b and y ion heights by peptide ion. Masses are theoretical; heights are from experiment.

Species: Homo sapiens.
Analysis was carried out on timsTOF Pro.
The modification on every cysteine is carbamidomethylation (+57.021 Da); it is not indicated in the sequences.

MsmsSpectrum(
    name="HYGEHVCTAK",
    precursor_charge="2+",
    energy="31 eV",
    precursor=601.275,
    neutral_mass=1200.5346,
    peak_list={844.3982: (1000, "y7"), 487.1936: (689, "b4"), 723.3209: (667, "b6"), 901.4196: (667, "y8"), 715.3556: (519, "y6"), 984.3992: (259, "b8")}
)

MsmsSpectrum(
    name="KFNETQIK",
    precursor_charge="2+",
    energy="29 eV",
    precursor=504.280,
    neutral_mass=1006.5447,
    peak_list={732.3887: (1000, "y6"), 489.3031: (667, "y4"), 879.4570: (644, "y7"), 861.4465: (609, "b7"), 620.3038: (494, "b5"), 748.3624: (448, "b6"), 618.3457: (419, "y5"), 388.2554: (368, "y3")}
)

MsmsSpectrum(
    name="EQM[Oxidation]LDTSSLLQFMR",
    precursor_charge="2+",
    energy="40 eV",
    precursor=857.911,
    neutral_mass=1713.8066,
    peak_list={453.2278: (1000, "y3"), 894.4866: (773, "y7"), 633.2549: (640, "b5"), 405.1439: (586, "b3"), 1082.5663: (533, "y9"), 981.5186: (500, "y8"), 1197.5933: (480, "y10"), 694.3705: (360, "y5"), 807.4545: (340, "y6"), 581.2864: (293, "y4"), 821.3345: (153, "b7")}
)